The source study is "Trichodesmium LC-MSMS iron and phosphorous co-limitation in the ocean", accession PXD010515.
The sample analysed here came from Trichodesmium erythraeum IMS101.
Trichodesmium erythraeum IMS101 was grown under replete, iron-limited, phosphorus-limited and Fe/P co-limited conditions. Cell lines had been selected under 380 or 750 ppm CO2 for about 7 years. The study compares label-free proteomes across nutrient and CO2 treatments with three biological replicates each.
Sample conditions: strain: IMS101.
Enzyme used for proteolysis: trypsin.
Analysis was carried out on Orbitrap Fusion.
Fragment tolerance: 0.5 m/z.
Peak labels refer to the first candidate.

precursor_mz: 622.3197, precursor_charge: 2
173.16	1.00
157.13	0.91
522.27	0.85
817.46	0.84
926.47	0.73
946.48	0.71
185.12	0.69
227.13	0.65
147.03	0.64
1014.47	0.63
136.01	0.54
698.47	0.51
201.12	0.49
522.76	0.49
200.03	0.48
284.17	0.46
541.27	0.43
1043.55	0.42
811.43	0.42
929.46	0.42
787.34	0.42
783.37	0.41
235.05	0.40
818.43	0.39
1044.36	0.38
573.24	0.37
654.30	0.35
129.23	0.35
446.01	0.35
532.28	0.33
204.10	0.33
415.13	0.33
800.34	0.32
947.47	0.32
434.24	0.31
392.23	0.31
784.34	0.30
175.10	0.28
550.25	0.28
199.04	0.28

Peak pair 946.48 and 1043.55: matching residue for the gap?
Taking the difference yields 97.07, in agreement with proline (P), residue mass 97.05.

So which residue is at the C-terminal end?
K (lysine).

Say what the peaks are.
147.03 -> y(1)+, 284.17 -> y(2)+, 541.27 -> y(4)+, 654.30 -> y(5)+, 817.46 -> y(6)+, 946.48 -> y(7)+, 1043.55 -> y(8)+, 522.27 -> y(8)++, 201.12 -> b(2)+, 173.16 -> a(2)+, 136.01 -> imm(Y), 818.43 -> y(6)+ 13C, 947.47 -> y(7)+ 13C

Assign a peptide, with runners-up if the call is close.
SLPEYLQEHK
Probability correct: 0.99

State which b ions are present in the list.
b2.

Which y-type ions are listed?
y1, y2, y4, y5, y6, y7 and y8.

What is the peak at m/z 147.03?
Ion: y(1)+. m/z: 147.03. Corresponds to the last residue (K), charge 1+.

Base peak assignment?
Identity of m/z 173.16: a(2)+ - the first 2 residues (SL), charge 1+, minus CO.